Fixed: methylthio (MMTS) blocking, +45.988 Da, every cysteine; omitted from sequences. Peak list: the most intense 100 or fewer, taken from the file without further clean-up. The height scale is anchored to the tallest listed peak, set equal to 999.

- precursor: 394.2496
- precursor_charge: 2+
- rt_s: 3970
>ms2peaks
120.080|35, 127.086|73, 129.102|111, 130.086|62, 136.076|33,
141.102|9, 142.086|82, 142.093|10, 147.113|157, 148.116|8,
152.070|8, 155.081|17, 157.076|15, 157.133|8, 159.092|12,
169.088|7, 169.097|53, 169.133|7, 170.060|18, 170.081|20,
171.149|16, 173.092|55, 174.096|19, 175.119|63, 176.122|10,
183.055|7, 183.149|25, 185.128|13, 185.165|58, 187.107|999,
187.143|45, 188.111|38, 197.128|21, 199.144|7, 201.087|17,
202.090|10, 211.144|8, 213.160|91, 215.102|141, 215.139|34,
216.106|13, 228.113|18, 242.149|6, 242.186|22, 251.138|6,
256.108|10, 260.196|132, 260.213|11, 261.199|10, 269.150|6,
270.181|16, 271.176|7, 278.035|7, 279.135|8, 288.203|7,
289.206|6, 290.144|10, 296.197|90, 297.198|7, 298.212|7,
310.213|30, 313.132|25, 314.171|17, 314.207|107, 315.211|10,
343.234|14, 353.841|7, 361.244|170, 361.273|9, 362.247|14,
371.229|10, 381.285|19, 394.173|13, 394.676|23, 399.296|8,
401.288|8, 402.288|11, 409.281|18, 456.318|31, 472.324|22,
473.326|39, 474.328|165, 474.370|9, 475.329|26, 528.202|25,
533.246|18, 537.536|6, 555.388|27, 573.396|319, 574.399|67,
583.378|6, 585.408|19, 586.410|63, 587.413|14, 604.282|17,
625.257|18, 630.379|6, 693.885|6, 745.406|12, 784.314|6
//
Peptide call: DVVLTLK
Est. probability: 75%
Next best: DVVTLLK (25%)
Different peptides fit this precursor.
Peak identities (top candidate):
| m/z | ion |
|---|---|
| 187.107 | a2 |
| 573.396 | y5 |
| 361.244 | y3 |
| 474.328 | y4 |
| 147.113 | y1 |
| 215.102 | b2 |
| 260.196 | y2 |
| 129.102 | y1-H2O |
| 314.207 | internal VLT |
| 213.160 | internal VL |
| 296.197 | internal VLT-H2O |
| 574.399 | y5 M+1 |
| 130.086 | y1-NH3 |
| 185.165 | internal VL-CO |
| 187.143 | internal LT-CO |
| 188.111 | a2 M+1 |
| 215.139 | internal LT |
| 456.318 | y4-H2O |
| 555.388 | y5-H2O |
| 475.329 | y4 M+1 |
| 242.186 | y2-H2O |
| 197.128 | internal LT-H2O |
| 314.171 | b3 |
| 171.149 | internal VV-CO |
| 343.234 | y3-H2O |
| 362.247 | y3 M+1 |
| 216.106 | b2 M+1 |
| 261.199 | y2 M+1 |
| 315.211 | internal VLT M+1 |
| 148.116 | y1 M+1 |
| 199.144 | internal VV |
| 297.198 | internal VLT-H2O M+1 |

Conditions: The biological source of the sample is Marchantia polymorpha. The proteins underwent trypsin digestion. Acquisition: HCD on Orbitrap Exploris 480.